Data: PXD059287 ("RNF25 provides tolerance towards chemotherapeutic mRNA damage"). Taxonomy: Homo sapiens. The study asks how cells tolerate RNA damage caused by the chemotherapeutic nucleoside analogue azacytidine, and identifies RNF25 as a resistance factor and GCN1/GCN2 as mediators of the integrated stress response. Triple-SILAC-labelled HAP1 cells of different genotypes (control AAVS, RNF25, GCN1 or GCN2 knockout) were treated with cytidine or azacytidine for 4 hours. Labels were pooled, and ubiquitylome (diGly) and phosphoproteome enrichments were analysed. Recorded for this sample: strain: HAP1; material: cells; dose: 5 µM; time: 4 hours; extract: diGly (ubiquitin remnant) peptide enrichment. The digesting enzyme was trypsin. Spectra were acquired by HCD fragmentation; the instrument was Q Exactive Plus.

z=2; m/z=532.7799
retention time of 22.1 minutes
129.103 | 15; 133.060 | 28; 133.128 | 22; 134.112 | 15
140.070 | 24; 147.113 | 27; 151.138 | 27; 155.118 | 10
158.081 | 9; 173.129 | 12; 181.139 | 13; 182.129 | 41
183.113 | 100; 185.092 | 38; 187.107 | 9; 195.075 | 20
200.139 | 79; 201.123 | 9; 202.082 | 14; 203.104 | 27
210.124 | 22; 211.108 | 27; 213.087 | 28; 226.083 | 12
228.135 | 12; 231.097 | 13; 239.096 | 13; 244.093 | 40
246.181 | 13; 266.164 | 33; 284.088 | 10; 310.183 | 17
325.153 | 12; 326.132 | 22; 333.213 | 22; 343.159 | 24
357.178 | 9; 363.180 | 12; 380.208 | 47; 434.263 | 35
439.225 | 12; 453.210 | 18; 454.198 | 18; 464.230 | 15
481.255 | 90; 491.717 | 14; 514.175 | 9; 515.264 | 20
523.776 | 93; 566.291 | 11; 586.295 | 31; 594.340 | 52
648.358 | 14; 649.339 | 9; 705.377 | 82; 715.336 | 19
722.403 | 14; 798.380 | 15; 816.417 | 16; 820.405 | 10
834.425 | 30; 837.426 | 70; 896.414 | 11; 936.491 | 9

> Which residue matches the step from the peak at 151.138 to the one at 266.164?
Delta = 115.026; match: aspartate (D) (residue mass 115.027).

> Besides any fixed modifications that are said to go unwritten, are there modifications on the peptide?
Yes, the following: a SILAC label on K9.

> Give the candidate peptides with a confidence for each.
QVDQLTNDK[+4.0251]
Confidence: 0.99
Also possible: none close

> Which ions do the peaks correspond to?
y1 (151.138), y2 (266.164), y3 (380.208), y4 (481.255), y5 (594.340), y6 (722.403), y7 (837.426), y8 (936.491), b2 (228.135), b3 (343.159), y1-H2O (133.128), y1-NH3 (134.112), y3-NH3 (363.180), y4-NH3 (464.230), y6-NH3 (705.377), y7-NH3 (820.405), b2-H2O (210.124), b2-NH3 (211.108), b3-H2O (325.153), b3-NH3 (326.132), b4-H2O (453.210), b4-NH3 (454.198), b5-H2O (566.291), b8-H2O (896.414), a2 (200.139), prec-H2O++ (523.776), int DQ (244.093), int DQL (357.178)

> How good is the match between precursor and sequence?
theoretical_mz=532.7797; error=+0.5 ppm.

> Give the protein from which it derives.
Vimentin (VIM, P08670), residues 160 to 168.

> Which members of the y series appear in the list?
y1, y2, y3, y4, y5, y6, y7 and y8.